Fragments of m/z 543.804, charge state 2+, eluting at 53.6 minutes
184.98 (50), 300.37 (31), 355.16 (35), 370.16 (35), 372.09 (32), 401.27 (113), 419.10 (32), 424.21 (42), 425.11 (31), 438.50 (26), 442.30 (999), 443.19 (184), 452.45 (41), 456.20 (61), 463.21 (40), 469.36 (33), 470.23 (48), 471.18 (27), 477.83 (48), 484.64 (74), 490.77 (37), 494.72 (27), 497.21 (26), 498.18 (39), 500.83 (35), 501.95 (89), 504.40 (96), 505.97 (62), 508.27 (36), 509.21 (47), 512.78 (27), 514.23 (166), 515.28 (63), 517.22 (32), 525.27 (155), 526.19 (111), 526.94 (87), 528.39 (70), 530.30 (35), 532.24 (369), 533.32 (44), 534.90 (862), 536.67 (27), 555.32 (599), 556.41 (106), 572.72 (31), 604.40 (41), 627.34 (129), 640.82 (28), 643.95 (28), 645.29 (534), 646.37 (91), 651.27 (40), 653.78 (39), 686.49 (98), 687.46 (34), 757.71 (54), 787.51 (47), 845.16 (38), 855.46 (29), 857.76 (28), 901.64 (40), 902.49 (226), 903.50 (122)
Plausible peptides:
- AIDTMIPIGR (prob. 99%)
Molecular formula: C47H83N13O14S | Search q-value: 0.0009
Annotation:
401.27  b4
442.30  y4
443.19  y4+i
514.23  b5-18
515.28  b5-18+i
532.24  b5
533.32  b5+i
534.90  parent-18(2+)
555.32  y5
556.41  y5+i
627.34  b6-18
645.29  b6
646.37  b6+i
686.49  y6
687.46  y6+i
787.51  y7
855.46  b8
902.49  y8
903.50  y8+i

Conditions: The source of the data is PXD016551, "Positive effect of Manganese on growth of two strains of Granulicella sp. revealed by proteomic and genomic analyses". The sample material stems from Granulicella sp. The study tests how manganese, the trace element that best enhanced growth, changes the cytosolic proteome of two Acidobacteria strains (Granulicella sp. 5B5 and WH15) isolated from decaying wood. Cultures grown in PSYL5 medium with MnCl2 or without trace elements were harvested at day 4 in triplicate, and protein lanes were cut into gel slices for LC-MS/MS. Recorded for this sample: strain: WH15; genome: CP042596; material: cells (cytosolic protein extract); time: day 4 of growth; medium: PSYL5 medium. Digested with trypsin. Tandem mass spectra were obtained on LTQ Orbitrap Velos by means of CID fragmentation. The fragment scans are low resolution (about ±0.5 m/z).